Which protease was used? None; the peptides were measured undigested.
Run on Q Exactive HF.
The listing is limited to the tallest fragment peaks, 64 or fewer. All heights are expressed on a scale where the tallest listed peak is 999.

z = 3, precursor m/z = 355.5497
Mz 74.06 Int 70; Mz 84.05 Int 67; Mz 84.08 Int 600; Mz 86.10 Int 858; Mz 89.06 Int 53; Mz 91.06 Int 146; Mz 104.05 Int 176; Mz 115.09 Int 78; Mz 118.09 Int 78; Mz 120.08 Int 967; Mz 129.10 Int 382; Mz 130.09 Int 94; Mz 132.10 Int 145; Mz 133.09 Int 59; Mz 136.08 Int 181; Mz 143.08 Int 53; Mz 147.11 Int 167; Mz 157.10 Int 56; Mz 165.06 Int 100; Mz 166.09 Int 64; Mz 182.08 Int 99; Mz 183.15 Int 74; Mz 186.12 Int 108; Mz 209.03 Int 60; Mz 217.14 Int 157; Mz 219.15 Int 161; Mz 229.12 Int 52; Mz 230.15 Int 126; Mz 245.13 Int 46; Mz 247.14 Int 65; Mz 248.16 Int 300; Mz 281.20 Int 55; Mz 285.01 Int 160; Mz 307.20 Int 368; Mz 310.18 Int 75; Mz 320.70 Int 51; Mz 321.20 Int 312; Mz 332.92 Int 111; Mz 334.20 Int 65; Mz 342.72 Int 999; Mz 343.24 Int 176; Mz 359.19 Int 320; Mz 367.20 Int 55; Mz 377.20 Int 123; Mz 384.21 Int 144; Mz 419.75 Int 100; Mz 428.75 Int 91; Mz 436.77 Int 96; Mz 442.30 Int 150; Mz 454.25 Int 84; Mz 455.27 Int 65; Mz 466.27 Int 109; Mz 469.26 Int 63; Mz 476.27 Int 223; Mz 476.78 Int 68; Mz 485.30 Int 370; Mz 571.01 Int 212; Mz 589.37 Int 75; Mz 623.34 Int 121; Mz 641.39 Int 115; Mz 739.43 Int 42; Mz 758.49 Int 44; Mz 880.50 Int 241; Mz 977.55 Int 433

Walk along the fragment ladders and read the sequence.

The precursor, m/z 355.5497 with charge state 3+, has neutral mass 1063.627 Da.

With water plus a proton (19.018) as the starting point, the y ladder from the C-terminus reads:
y1 147.11: +128.09 = K
y2 248.16: +101.05 = T
y3 377.20: +129.04 = E
y4 476.27: +99.07 = V
y5 623.34: +147.07 = F
Remaining mass between the last y ion and MH+: 441.29 = an unresolved gap

b series | from N-terminus | start H+ (1.007):
b2 230.15: +229.14 = a mass that would fit K + T
b3 343.24: +113.09 = L/I
b4 442.30: +99.06 = V
b5 589.37: +147.07 = F

These singly charged ions give only part of the sequence: <229.14>LVFVETK. Each L may be isoleucine.

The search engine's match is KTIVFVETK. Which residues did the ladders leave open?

- KT: calculated 229.143, observed 229.14
Total: 1063.628 Da calculated, 1063.627 Da from the precursor.

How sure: secure
Assignments:
147.11: y1+
74.06: y1++
248.16: y2+
377.20: y3+
476.27: y4+
623.34: y5+
230.15: b2+
343.24: b3+
442.30: b4+
589.37: b5+
129.10: y1-H2O+
130.09: y1-NH3+
359.19: y3-H2O+
84.05: E-H2O immonium
84.08: K-NH3 immonium
86.10: L/I immonium
120.08: F immonium